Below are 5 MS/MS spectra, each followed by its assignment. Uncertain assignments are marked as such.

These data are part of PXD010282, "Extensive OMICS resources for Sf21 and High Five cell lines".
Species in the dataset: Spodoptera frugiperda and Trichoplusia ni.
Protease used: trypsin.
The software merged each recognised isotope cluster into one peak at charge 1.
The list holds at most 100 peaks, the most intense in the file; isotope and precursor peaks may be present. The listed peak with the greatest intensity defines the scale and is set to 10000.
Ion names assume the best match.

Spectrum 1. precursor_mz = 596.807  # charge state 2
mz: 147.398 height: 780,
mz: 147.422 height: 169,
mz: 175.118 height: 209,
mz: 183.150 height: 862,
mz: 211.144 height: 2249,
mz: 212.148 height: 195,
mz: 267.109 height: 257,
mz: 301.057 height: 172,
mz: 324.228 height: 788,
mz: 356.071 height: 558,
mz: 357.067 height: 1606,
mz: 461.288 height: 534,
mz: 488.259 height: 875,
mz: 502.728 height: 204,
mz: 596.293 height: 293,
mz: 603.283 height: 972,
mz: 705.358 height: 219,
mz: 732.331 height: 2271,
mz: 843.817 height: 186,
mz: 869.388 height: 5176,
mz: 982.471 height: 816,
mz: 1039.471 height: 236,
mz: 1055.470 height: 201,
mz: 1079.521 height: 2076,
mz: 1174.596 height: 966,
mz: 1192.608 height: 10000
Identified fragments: nothing assigned
Sequence: no reliable match

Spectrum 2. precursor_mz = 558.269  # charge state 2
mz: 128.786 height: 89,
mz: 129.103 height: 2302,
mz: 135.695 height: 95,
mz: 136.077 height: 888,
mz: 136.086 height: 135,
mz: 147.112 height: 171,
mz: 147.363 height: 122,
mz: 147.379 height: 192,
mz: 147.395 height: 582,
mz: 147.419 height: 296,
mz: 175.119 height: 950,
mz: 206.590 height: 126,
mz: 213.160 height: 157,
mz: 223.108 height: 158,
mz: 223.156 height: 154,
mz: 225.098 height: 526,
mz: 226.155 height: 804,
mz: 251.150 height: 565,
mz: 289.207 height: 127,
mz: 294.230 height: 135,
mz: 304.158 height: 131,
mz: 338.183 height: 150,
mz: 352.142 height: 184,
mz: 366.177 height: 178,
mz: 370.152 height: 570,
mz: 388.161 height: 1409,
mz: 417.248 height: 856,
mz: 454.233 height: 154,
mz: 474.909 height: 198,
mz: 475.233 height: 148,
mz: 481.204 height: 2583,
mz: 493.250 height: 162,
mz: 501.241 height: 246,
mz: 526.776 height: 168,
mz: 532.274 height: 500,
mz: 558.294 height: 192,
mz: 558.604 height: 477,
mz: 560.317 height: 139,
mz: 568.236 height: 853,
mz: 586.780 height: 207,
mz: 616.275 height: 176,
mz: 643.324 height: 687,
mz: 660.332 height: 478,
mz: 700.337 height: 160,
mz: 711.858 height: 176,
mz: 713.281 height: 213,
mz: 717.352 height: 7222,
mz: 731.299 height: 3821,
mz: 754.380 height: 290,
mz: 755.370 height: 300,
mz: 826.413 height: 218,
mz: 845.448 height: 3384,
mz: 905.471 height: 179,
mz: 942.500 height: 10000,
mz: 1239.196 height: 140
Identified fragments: nothing assigned
Sequence: no reliable match

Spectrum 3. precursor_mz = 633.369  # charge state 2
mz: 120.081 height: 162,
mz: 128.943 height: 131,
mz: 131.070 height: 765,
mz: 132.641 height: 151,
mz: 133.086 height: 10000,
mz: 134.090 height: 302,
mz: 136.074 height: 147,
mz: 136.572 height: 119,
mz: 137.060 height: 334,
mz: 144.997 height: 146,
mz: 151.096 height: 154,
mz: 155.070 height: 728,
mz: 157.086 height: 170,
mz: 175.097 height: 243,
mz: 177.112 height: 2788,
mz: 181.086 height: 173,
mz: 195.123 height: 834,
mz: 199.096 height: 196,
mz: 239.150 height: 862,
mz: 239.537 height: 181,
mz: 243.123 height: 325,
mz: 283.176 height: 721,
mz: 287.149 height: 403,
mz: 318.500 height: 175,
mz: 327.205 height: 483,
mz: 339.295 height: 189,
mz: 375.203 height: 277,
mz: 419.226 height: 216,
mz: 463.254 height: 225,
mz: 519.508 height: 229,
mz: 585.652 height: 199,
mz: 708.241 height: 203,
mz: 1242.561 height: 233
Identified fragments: nothing assigned
Sequence: unassigned

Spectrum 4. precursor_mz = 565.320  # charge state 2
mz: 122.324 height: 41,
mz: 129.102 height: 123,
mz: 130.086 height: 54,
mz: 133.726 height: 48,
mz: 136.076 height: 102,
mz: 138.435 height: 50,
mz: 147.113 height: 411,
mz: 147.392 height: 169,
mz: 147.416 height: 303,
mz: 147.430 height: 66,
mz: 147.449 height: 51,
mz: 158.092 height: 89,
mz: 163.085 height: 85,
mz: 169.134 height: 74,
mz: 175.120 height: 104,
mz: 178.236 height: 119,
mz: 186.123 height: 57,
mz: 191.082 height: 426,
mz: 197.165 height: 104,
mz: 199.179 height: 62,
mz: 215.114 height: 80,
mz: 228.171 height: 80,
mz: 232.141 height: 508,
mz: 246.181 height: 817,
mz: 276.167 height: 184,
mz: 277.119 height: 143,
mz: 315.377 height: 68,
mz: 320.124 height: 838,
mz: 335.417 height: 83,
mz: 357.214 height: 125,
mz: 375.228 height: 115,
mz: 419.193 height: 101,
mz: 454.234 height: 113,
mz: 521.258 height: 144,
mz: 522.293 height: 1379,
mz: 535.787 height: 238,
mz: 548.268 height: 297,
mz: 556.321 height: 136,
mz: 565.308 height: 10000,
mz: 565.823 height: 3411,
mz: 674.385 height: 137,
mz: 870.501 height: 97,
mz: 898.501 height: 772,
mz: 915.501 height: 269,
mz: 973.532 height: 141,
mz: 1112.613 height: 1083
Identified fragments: nothing assigned
Sequence: unassigned

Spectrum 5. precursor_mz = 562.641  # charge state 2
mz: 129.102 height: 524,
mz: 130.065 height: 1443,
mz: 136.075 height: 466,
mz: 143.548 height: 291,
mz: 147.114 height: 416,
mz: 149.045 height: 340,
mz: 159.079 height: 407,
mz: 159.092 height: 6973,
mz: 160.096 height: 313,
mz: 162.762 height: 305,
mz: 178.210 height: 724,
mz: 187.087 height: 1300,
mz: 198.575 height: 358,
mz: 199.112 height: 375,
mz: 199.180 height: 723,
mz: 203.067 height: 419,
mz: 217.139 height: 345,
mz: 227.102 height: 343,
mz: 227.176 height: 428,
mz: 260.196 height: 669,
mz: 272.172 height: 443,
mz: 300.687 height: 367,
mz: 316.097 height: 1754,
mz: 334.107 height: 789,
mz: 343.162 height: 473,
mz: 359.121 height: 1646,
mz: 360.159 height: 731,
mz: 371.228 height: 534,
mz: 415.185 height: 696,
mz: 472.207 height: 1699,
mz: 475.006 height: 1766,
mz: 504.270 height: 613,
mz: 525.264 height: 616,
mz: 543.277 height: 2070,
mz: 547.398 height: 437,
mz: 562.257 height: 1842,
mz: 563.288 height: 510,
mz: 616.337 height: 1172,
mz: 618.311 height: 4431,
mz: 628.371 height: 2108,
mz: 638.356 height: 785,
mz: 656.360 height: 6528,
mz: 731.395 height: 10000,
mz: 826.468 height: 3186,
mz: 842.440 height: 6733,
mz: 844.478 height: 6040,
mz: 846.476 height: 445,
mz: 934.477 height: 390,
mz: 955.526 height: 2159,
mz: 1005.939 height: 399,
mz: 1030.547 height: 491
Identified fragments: nothing assigned
Sequence: no reliable match